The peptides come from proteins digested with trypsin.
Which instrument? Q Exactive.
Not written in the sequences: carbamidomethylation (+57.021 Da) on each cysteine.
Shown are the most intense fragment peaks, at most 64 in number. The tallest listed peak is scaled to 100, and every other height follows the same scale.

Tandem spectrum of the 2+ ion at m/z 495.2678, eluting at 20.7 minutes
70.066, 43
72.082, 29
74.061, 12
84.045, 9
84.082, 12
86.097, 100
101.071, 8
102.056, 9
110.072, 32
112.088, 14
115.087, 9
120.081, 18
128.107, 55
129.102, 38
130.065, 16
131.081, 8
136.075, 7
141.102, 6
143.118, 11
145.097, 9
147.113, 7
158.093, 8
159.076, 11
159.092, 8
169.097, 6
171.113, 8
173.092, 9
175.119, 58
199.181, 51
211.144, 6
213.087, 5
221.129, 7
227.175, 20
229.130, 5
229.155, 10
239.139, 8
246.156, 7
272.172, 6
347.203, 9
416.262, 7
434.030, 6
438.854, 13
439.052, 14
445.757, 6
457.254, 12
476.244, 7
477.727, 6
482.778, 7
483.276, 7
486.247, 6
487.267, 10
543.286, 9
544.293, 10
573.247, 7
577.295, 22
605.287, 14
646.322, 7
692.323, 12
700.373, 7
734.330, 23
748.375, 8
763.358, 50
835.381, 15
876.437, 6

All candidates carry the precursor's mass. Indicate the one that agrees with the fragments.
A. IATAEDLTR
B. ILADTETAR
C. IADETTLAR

The answer is B.

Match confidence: very high
Fragment matches:
  175.119 y1
  246.156 y2
  347.203 y3
  476.244 y4
  577.295 y5
  692.323 y6
  763.358 y7
  876.437 y8
  227.175 b2
  158.093 y1-NH3
  229.130 y2-NH3
  199.181 a2
  74.061 immonium T
  84.045 immonium E-H2O
  86.097 immonium L/I
  102.056 immonium E
  112.088 immonium R-NH3